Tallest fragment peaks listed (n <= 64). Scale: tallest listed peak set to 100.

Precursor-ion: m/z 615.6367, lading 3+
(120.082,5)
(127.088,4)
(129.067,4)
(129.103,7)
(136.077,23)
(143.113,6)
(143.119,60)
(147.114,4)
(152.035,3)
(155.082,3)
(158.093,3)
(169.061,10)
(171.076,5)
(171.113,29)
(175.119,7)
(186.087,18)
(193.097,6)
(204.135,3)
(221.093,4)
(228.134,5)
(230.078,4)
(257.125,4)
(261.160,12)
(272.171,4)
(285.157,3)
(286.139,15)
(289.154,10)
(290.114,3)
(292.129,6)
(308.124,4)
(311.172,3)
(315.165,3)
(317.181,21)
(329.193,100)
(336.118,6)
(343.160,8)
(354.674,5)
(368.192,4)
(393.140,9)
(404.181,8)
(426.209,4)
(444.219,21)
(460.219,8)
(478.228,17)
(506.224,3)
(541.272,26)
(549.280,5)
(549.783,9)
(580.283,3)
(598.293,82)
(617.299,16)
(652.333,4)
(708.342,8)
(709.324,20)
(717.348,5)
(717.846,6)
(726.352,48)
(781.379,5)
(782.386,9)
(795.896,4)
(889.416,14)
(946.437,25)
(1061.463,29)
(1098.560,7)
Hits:
1. GQKGSRGLDGYQGPDGPR, almost certain
Modified residues: none; Chemical formula: C76H121N27O27; Matched intensity: 72%; Protein: Collagen alpha-2(IV) chain (COL4A2, P08572); Residues the ladder does not order: G1-Q2, K3-L8
Peak annotations: internal GP-CO 127.088, immonium Y 136.077, internal GL-CO 143.119, internal GP 155.082, a2 158.093, b2-NH3 169.061, internal GL 171.113, y1 175.119, b2 186.087, internal GY-CO 193.097, internal GY 221.093, y2 272.171, internal GLD 286.139, internal YQ 292.129, y3 329.193, internal DGY 336.118, internal GLDG 343.160, y7-H2O^2 354.674, y4-H2O 426.209, y4 444.219, y5 541.272, y6-H2O 580.283, y6 598.293, y7-H2O 708.342, y7-NH3 709.324, y7 726.352, y8 889.416, y9 946.437, y10 1061.463

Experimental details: The sample material stems from Homo sapiens. Sample conditions: clinical group: histologically normal; time: adult; material: lung; extract: SDS-PAGE gel protein fractionation; method: gel fractionation, LTQ Orbitrap Elite; fraction: 01. Fragmentation method: HCD.